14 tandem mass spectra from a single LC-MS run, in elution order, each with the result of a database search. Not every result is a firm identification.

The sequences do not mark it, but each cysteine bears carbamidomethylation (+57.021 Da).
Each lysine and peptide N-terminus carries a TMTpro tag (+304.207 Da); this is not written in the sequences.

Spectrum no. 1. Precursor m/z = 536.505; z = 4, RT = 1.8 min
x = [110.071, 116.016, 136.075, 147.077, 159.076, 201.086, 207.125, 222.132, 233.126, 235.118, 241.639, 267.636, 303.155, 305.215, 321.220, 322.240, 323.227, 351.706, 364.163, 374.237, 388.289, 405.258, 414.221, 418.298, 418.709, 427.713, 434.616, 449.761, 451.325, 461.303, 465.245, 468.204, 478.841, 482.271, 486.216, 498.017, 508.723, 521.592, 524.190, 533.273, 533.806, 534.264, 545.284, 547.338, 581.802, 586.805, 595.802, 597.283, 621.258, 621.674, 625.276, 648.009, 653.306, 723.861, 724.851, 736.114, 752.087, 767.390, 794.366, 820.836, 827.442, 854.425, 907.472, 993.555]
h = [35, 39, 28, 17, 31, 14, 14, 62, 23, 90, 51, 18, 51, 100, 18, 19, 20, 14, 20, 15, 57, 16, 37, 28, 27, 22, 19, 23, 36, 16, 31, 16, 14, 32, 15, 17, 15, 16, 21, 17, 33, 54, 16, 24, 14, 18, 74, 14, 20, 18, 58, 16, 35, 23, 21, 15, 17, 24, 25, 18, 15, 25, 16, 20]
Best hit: unidentified

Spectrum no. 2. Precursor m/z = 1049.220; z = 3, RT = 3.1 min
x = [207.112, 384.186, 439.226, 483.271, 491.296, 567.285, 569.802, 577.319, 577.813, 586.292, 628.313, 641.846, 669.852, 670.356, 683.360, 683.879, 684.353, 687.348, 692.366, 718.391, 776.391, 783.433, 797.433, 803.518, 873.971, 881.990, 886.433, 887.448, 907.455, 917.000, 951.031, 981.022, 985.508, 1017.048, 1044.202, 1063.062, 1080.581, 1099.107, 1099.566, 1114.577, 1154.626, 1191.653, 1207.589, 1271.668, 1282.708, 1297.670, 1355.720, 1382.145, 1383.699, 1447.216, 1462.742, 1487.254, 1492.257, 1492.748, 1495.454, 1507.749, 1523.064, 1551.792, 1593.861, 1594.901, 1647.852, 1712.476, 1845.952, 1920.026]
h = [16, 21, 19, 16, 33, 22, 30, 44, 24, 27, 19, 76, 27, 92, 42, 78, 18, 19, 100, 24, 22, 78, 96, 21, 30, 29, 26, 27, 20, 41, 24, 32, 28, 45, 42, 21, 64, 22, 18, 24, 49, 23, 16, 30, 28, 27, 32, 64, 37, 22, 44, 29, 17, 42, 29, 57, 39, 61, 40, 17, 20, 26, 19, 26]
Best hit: RAEGLGHEQTPLPAAQAQVQATGPEAGR selected as M+1
Certainty: 0.90
Mods: only the fixed ones; Intensity explained: 41%; Protein's organism: Homo sapiens
Fragment ions:
439.226,internal PAAQA
567.285,internal PAAQAQ
577.813,b8(2+)
586.292,y6
641.846,b9(2+)
683.360,b10-H2O(2+)
687.348,y7
692.366,b10(2+)
776.391,y16(2+)
797.433,b12(2+)
886.433,y9
917.000,b15(2+)
981.022,b16(2+)
985.508,y10
1080.581,b18(2+)
1154.626,b8
1271.668,b22-NH3(2+)
1282.708,b9
1383.699,y14
1551.792,y16
1593.861,b12
1647.852,y17-NH3
1845.952,y19-NH3

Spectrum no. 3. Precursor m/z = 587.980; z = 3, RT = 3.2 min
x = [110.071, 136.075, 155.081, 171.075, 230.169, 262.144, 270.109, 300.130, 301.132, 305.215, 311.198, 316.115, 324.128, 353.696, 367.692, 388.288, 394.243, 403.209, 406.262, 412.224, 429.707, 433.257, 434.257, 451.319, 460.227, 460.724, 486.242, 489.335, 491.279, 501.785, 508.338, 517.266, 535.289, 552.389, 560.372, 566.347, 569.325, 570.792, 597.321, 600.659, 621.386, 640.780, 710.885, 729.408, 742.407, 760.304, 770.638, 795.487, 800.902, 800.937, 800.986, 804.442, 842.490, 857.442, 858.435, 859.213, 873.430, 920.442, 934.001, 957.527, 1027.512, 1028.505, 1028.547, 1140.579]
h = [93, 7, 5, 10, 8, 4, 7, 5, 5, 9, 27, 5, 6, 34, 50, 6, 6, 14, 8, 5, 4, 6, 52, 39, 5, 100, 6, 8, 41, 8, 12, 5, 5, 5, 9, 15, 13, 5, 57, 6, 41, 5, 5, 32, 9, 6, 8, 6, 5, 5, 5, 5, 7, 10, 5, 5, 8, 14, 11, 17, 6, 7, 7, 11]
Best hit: EYHADIYDK
Certainty: 0.99
Mods: only the fixed ones; Intensity explained: 57%; Protein's organism: Homo sapiens; Specificity: one end was not made by the enzyme
Fragment ions:
110.071,imm H
136.075,imm Y
305.215,intact tag
324.128,internal HAD
367.692,b3(2+)
403.209,b4(2+)
406.262,a1
434.257,b1
451.319,y1
460.724,b5(2+)
517.266,b6(2+)
566.347,y2
569.325,a2
597.321,b2
729.408,y3
842.490,y4
920.442,b5
957.527,y5
1028.547,y6

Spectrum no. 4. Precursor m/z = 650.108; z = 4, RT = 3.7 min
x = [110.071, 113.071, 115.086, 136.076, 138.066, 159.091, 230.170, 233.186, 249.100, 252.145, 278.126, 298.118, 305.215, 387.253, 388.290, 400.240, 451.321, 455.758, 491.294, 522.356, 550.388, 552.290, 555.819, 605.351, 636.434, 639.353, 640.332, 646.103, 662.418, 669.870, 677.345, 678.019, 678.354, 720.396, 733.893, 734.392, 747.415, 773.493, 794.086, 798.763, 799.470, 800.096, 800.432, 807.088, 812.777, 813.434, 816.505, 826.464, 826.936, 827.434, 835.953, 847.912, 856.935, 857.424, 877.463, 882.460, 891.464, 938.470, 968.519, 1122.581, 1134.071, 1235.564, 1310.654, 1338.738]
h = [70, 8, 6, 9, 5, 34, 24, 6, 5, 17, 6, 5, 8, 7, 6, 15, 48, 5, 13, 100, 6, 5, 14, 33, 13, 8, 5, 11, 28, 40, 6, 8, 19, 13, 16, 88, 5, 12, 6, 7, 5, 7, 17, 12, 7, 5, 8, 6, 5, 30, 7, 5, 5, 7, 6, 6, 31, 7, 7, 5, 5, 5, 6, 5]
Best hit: KEDEVEEWQ[+0.9840]HRAK
Certainty: 0.75
Other contenders: KEDEVEEWQHRAK selected as M+1 (0.15)
A deamidated peptide is hard to tell from a heavier isotope of the unmodified one.
Protein's organism: Homo sapiens
Fragment ions, assuming the first:
110.071,imm H
159.091,imm W
305.215,intact tag
451.321,y1
491.294,b3(2+)
522.356,y2
555.819,b4(2+)
605.351,b5(2+)
669.870,b6(2+)
734.392,b7(2+)
827.434,b8(2+)
857.424,y11-H2O(2+)
1338.738,b6

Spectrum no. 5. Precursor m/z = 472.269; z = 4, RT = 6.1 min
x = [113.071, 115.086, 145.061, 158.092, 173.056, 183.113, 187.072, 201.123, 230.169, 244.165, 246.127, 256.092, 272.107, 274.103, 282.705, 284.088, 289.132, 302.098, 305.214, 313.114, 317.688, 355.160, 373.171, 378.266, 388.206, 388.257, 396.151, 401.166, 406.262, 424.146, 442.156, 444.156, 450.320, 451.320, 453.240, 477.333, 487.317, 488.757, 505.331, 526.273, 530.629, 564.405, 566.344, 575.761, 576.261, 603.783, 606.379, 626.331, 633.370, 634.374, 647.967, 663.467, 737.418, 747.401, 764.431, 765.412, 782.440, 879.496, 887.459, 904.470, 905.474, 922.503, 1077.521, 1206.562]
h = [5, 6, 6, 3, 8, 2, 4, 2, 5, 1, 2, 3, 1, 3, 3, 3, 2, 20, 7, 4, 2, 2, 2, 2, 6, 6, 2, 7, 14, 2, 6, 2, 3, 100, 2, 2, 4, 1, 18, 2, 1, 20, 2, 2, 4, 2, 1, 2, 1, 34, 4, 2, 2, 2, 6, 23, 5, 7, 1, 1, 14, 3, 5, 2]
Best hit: TVEMR[+0.9840]DGEVIK
Certainty: 0.90
Mods: citrullination on R5; Intensity explained: 74%; Protein's organism: Homo sapiens
Fragment ions:
145.061,internal DG-CO
173.056,internal DG
187.072,internal GE
282.705,y2(2+)
284.088,internal DGE-H2O
289.132,internal MR[+0.9840]
302.098,internal DGE
305.214,intact tag
378.266,a1
401.166,internal DGEV
406.262,b1
451.320,y1
453.240,b5-NH3(2+)
477.333,a2
487.317,b2-H2O
505.331,b2
564.405,y2
603.783,b8-NH3(2+)
606.379,a3
634.374,b3
663.467,y3
737.418,a4
747.401,b4-H2O
765.412,b4
905.474,b5-NH3
922.503,b5
1077.521,b7-NH3
1206.562,b8-NH3

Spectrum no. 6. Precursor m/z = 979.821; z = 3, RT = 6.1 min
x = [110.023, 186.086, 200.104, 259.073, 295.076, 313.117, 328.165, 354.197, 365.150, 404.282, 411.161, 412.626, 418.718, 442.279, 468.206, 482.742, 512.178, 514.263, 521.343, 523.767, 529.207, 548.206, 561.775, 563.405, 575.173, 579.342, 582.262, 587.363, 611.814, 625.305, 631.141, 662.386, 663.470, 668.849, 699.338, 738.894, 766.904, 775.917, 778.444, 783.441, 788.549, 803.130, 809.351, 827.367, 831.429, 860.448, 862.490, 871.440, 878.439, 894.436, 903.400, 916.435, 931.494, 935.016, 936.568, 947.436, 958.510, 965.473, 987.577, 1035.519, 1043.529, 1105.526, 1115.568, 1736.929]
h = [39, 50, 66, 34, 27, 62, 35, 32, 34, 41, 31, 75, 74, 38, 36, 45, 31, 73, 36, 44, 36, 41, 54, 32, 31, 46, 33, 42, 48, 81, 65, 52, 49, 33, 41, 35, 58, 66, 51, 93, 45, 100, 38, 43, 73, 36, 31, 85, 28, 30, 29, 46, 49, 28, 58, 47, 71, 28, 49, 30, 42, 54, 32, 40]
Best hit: HHQEEVGELLGQIQGSGAAQAQM[+15.9949]QA
Certainty: 0.80
Fragment ions:
200.104,y2-H2O
354.197,b3(2+)
365.150,y3
418.718,b4(2+)
442.279,b1
523.767,b6-H2O(2+)
579.342,b2
699.338,y7-CH4SO
738.894,b10(2+)
831.429,b12(2+)
965.473,b5
1043.529,b17-H2O(2+)

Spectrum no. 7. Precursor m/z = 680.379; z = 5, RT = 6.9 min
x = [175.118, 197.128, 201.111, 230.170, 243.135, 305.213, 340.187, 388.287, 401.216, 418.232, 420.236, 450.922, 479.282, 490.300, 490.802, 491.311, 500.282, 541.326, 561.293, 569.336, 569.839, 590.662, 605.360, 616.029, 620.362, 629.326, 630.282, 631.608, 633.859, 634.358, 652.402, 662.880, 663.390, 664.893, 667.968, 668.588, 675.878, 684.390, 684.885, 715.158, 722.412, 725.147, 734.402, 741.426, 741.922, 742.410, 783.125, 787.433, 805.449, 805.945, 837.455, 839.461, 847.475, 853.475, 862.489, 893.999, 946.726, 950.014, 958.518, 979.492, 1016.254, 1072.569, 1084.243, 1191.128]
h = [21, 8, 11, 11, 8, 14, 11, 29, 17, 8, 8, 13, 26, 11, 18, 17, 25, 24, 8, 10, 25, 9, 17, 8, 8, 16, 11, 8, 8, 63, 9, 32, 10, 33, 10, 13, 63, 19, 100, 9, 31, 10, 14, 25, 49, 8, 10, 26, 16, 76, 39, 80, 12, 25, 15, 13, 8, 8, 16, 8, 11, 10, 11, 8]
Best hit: KQDTGETIELTEDGKPLEVPER selected as M+1
Certainty: 0.99
Mods: only the fixed ones; Intensity explained: 68%; Protein's organism: Homo sapiens
Fragment ions:
175.118,y1
197.128,internal VP
201.111,y3(2+)
243.135,internal IE
305.213,intact tag
340.187,internal PLE
401.216,y3
420.236,y7(2+)
490.802,b3(2+)
500.282,y4
541.326,b4(2+)
569.839,b5(2+)
605.360,internal DGK
629.326,y5
634.358,b6(2+)
664.893,y9(2+)
675.878,b7-H2O(2+)
684.885,b7(2+)
722.412,y10(2+)
734.402,internal EDGK
741.426,b8(2+)
741.922,b8(2+) isotope
742.410,y6
805.945,b9(2+)
837.455,y12(2+)
839.461,y7
853.475,b15(3+)
862.489,b10(2+)
893.999,y13(2+)
950.014,y14-NH3(2+)
958.518,y14(2+)

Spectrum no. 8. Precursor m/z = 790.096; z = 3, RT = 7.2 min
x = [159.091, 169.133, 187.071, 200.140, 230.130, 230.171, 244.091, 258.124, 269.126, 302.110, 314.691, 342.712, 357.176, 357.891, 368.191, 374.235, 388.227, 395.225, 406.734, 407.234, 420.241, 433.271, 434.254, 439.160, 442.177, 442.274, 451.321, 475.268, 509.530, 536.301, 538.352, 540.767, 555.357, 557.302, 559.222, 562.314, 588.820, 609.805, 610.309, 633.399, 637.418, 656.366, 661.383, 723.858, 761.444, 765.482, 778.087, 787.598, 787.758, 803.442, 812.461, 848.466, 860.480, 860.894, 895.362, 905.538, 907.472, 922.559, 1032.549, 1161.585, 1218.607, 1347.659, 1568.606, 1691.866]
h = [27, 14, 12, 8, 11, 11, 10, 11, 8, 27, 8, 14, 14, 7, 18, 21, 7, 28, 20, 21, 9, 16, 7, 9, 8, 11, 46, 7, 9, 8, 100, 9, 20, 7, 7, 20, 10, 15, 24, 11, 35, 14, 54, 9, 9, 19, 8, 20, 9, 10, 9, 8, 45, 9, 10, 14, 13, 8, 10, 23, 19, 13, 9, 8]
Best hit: QEVQAWDGEVRQ[+0.9840]VSK
Certainty: 0.90
Mods: deamidation on Q12; Intensity explained: 46%; Protein's organism: Homo sapiens
Fragment ions:
159.091,imm W
187.071,internal GE
230.130,internal AW-CO
258.124,internal AW
357.176,internal EVQ
433.271,b1
451.321,y1
538.352,y2
562.314,b2
633.399,a3
637.418,y3
661.383,b3
860.480,b5
905.538,y5-NH3
922.559,y5
1161.585,b7
1218.607,b8
1347.659,b9

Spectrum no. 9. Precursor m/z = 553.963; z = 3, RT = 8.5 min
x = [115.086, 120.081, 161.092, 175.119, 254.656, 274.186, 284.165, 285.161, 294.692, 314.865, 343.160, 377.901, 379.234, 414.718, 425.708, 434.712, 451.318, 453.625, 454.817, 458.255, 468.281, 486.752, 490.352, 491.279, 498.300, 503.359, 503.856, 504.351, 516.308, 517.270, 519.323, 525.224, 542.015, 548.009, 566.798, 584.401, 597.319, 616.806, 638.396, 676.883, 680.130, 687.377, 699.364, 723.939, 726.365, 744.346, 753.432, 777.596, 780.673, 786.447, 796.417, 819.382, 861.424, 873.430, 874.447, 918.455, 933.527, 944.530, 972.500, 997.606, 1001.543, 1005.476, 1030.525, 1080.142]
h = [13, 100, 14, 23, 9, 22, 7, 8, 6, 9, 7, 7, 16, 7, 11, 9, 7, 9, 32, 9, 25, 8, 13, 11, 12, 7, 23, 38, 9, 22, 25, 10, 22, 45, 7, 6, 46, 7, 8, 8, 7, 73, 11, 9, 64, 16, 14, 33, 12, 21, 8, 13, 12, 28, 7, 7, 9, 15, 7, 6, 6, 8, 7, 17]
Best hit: YEEFVGLNEVR selected as M+1
Certainty: 0.99
Mods: only the fixed ones; Intensity explained: 42%; Protein's organism: Homo sapiens
Fragment ions:
120.081,imm F
175.119,y1
274.186,y2
343.160,internal NEV
458.255,y8-H2O(2+)
468.281,b1
517.270,y4
597.319,b2
687.377,y6
726.365,b3
786.447,y7
873.430,b4
933.527,y8
972.500,b5

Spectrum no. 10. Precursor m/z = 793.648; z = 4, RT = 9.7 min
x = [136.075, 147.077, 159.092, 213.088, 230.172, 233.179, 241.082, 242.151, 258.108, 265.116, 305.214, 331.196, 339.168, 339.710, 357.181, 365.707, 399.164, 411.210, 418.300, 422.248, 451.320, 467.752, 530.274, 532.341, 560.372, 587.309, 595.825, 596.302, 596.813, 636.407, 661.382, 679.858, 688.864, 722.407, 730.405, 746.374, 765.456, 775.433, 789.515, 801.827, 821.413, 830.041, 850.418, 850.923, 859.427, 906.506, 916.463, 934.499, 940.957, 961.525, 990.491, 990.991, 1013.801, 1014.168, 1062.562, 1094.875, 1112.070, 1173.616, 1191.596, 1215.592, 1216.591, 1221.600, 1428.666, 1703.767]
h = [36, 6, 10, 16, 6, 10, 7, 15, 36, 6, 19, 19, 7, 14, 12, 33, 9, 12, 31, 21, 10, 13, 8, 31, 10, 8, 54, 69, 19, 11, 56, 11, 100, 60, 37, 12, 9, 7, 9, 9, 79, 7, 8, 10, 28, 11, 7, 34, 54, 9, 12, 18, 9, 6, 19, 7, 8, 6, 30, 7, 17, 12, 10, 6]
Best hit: LNECLQEVYEPDWPGRDEANK selected as M+1
Certainty: 0.99
Mods: only the fixed ones; Intensity explained: 61%; Protein's organism: Homo sapiens
Fragment ions:
136.075,imm Y
159.092,imm W
213.088,internal PD
242.151,internal LQ
258.108,internal QE
305.214,intact tag
399.164,internal PDW
418.300,b1
451.320,y1
530.274,y11(3+)
532.341,b2
587.309,y8-NH3(2+)
595.825,y8(2+)
636.407,y3
661.382,b3
679.858,y9-H2O(2+)
688.864,y9(2+)
746.374,y10(2+)
821.413,b4
850.418,y12-H2O(2+)
850.923,y12-NH3(2+)
859.427,y12(2+)
906.506,a5
934.499,b5
940.957,y13(2+)
990.491,y14(2+)
990.991,y14(2+) isotope
1062.562,b6
1173.616,y8-NH3
1191.596,b7

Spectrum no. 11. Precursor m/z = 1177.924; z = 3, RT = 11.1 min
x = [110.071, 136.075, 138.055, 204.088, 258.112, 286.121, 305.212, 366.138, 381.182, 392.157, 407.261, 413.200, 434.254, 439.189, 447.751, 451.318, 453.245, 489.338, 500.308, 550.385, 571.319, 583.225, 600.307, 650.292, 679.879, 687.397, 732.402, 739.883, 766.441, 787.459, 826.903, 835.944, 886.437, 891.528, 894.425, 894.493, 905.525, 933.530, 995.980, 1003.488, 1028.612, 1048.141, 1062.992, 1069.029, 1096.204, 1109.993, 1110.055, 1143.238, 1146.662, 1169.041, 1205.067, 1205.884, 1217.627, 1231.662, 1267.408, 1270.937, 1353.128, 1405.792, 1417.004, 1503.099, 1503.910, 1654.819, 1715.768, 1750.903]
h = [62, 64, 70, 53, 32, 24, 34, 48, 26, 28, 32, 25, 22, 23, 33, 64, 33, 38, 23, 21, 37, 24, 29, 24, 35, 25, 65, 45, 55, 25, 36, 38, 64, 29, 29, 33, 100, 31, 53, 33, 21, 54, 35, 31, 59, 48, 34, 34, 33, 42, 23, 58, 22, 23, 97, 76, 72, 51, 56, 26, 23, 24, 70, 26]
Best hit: AITDLSLQETSADEMTFREGHQWEK selected as M+1
Certainty: 0.70
Other contenders: AITDLSLQ[+0.9840]ETSADEMTFREGHQWEK (0.05)
A deamidated peptide is hard to tell from a heavier isotope of the unmodified one.
Fragment ions, assuming the first:
110.071,imm H
305.212,intact tag
447.751,y4(2+)
451.318,y1
489.338,b2
600.307,y7-H2O(2+)
687.397,b4-H2O
766.441,y3
894.493,y4
905.525,b6
1146.662,b8
1217.627,y7

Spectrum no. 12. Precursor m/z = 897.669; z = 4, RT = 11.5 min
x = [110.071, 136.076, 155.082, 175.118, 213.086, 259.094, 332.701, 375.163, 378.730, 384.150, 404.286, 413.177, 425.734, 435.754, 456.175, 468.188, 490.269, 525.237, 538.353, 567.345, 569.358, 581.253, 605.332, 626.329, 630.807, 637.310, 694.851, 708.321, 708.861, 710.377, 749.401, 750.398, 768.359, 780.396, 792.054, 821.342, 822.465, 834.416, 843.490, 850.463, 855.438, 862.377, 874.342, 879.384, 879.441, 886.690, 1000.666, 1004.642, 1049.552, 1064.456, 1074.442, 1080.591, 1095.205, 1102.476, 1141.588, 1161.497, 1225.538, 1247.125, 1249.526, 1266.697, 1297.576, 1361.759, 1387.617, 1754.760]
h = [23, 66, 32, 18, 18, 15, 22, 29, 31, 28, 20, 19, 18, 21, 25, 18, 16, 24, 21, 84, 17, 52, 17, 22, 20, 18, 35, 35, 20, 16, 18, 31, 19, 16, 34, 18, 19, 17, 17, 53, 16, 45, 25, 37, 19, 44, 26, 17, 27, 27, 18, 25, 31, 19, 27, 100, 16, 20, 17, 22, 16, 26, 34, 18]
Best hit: VYPGEQYTYM[+15.9949]LLATEEQSPGEGDGNCVTR selected as M+3
Certainty: 0.90
Mods: oxidation on M10; Intensity explained: 31%; Protein's organism: Homo sapiens
Fragment ions:
136.076,imm Y
175.118,y1
404.286,b1
456.175,internal PGEGD
525.237,internal TYM[+15.9949]L
567.345,b2
581.253,y11(2+)
821.342,y7
822.465,a5
850.463,b5
1064.456,y10
1141.588,b7
1161.497,y11

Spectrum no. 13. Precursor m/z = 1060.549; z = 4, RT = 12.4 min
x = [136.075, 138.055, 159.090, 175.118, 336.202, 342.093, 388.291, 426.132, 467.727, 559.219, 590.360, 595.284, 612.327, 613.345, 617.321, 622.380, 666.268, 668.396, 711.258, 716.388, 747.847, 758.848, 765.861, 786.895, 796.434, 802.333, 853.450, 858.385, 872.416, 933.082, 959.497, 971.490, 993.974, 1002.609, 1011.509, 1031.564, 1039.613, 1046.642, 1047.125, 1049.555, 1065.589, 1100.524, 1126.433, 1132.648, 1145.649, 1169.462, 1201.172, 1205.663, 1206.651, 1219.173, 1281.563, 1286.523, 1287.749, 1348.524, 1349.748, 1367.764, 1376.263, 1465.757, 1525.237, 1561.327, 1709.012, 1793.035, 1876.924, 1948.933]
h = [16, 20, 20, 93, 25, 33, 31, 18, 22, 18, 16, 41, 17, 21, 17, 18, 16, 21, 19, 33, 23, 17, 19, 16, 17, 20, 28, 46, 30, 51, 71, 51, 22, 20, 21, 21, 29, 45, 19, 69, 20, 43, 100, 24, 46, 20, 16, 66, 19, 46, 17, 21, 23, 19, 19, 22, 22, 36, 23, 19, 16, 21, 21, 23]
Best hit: GSYMEVEDN[+0.9840]RSQVETDDLILKPGVVHVIDVDR selected as M+2
Certainty: 0.55
Other contenders: GSYMEVEDNRSQVETDDLILKPGVVHVIDVDR selected as M+3 (0.25); GSYMEVEDNRSQ[+0.9840]VETDDLILKPGVVHVIDVDR selected as M+2 (0.05)
A deamidated peptide is hard to tell from a heavier isotope of the unmodified one.
Protein's organism: Homo sapiens
Fragment ions, assuming the first:
136.075,imm Y
175.118,y1
336.202,internal VVH
612.327,b3
617.321,y5
716.388,y6
853.450,y7
872.416,b5
971.490,b6
1011.509,b21(3+)
1046.642,y16(2+)
1100.524,b7
1145.649,y18-H2O(2+)
1205.663,y11
1219.173,y19(2+)
1367.764,y22-NH3(2+)
1376.263,y22(2+)

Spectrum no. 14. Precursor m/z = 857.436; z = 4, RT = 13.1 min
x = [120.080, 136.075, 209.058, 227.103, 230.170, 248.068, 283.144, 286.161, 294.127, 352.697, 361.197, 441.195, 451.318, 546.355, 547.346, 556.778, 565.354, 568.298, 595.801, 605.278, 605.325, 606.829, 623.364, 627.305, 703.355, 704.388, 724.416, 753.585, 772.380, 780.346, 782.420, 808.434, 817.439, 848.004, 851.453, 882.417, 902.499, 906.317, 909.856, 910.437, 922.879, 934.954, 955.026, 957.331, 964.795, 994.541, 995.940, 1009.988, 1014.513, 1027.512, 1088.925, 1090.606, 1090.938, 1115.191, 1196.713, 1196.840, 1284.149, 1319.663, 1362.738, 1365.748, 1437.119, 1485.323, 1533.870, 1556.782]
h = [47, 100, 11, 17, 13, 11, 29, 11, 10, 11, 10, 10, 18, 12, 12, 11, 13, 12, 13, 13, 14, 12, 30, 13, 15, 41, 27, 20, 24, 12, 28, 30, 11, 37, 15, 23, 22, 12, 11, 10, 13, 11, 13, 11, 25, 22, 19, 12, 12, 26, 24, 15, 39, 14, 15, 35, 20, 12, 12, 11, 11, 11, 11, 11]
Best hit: NGEVFYLTYTPEDVEGNVQLETGDK selected as M+1
Certainty: 0.90
Mods: only the fixed ones; Intensity explained: 27%; Protein's organism: Homo sapiens
Fragment ions:
120.080,imm F
136.075,imm Y
441.195,internal PEDV
451.318,y1
605.325,b3
623.364,y3
704.388,b4
724.416,y4
851.453,b5
910.437,y14-NH3(2+)
1014.513,b6

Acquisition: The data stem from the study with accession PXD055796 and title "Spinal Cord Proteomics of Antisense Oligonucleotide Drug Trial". The sample is from Homo sapiens. Post-mortem spinal cord tissue from C9orf72 ALS patients treated with the antisense oligonucleotide BIIB078, untreated C9orf72 ALS cases and controls was profiled by global proteomics to assess target engagement and proteome changes. Samples were TMT-multiplexed in two batches, each fractionated offline by high-pH reversed-phase chromatography. Urea lysis, LysC/trypsin digestion, HLB desalting, TMT labelling with a pooled internal standard per batch, high-pH reversed-phase offline fractionation, nano C18 180-min gradient, data-dependent HCD MS/MS on Orbitrap Astral. Recorded for this sample: run type: fraction series; material: spinal cord tissue; extract: high-pH reversed-phase peptide fraction; fraction: 60. Cleaved with trypsin. Precursors were fragmented using HCD; instrument: Orbitrap Astral.